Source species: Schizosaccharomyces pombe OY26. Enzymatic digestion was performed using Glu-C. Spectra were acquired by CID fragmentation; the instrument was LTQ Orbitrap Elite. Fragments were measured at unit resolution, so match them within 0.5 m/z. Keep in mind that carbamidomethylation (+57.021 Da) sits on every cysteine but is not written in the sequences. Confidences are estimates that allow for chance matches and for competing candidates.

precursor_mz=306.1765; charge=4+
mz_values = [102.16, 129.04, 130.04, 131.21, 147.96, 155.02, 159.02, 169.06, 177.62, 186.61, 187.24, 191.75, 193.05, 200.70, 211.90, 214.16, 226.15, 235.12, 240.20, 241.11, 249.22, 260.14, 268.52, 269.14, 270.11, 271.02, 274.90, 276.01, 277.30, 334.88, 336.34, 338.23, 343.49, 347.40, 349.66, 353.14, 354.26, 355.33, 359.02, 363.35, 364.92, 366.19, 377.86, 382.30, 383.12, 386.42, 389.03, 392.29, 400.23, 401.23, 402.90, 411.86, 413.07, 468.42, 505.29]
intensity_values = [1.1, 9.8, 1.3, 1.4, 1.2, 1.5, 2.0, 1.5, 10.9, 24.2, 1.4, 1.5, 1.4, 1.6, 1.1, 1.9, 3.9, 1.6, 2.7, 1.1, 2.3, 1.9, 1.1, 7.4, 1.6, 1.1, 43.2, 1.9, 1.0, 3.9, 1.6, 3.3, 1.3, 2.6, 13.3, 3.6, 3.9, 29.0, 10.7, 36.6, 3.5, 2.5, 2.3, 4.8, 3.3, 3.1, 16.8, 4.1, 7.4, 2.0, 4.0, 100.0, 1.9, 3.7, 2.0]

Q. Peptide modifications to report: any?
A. The answer is no.

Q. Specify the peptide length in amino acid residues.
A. It contains 11 residues.

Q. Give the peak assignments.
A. 159.02 [b2+], 249.22 [b5++], 274.90 [y7+++], 334.88 [y5++], 355.33 [y9+++], 359.02 [b10+++ or b7++], 363.35 [y6++], 382.30 [b4-H2O+], 389.03 [y10+++], 400.23 [b4+], 401.23 [b4+ 13C], 411.86 [y7++], 468.42 [y8++], 505.29 [y4+]

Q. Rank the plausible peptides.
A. GTKLPGYTKKE [very high, 99%]

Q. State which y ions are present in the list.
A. y4, y5, y6, y7, y8, y9 and y10.

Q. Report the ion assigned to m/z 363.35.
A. m/z 363.35: y6++, the last 6 residues (GYTKKE), charge 2+.

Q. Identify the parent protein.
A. Protein arg11, mitochondrial (arg11, P31318), residues 608 to 618.